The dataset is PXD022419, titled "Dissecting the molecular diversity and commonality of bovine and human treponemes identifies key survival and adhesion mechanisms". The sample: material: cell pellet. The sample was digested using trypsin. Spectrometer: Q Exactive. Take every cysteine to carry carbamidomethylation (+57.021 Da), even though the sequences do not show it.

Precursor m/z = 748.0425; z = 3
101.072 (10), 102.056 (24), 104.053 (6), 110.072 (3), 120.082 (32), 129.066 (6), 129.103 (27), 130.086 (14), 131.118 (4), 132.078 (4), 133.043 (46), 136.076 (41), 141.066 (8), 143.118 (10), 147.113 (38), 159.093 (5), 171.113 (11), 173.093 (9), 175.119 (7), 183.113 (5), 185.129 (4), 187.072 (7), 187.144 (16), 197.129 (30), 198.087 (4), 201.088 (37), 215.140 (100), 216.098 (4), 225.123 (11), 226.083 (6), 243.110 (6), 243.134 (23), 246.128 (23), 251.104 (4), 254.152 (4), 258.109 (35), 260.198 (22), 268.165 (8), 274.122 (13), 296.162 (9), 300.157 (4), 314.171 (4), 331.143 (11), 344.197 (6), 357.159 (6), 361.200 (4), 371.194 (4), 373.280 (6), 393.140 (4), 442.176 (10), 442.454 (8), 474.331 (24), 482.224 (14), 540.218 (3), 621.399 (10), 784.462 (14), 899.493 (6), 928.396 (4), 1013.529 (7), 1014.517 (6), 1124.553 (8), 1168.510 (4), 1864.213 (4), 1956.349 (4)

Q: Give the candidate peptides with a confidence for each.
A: ELAEGLCLTNQNDYFTLLK
ID confidence: confident

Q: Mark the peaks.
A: 215.140 is a2; 133.043 is Imm-C(cam); 136.076 is Imm-Y; 147.113 is y1; 201.088 is internal AE; 258.109 is internal AEG; 120.082 is Imm-F; 129.103 is y1-H2O; 102.056 is a1; 474.331 is y4; 243.134 is b2; 246.128 is internal LC-CO; 260.198 is y2; 187.144 is y3^2+; 784.462 is y6; 130.086 is y1-NH3; 482.224 is b5-H2O; 274.122 is internal LC; 171.113 is internal GL; 225.123 is b2-H2O; 331.143 is internal GLC; 621.399 is y5; 143.118 is internal GL-CO; 101.072 is Imm-Q; 173.093 is internal AE-CO; 296.162 is b3-H2O; 1124.553 is y9-NH3; 1013.529 is y8; 187.072 is internal EG; 373.280 is y3; 899.493 is y7; 243.110 is internal NQ; 371.194 is internal LAEG; 393.140 is internal NDY; 185.129 is internal LA; 198.087 is internal TN-H2O; 216.098 is internal TN; 314.171 is b3; 300.157 is internal EGL

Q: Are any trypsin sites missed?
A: None.